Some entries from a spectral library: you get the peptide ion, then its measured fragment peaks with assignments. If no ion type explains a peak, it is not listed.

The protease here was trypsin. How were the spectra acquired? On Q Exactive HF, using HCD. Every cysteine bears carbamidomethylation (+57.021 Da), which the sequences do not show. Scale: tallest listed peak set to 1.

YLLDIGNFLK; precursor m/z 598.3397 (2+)
136.0758[0.750] "imm Y"
147.1126[0.017] "y1+"
249.1597[1.000] "a2+"
260.1983[0.023] "y2+"
277.1546[0.478] "b2+"
319.1396[0.023] "internal GNF"
342.2058[0.028] "internal LLD"
390.2402[0.019] "b3+"
407.2682[0.036] "y3+"
505.2666[0.029] "b4+"
578.3297[0.185] "y5+"
691.4150[0.222] "y6+"
806.4407[0.283] "y7+"
919.5255[0.577] "y8+"
1032.6104[0.066] "y9+"
Assignment confidence: confident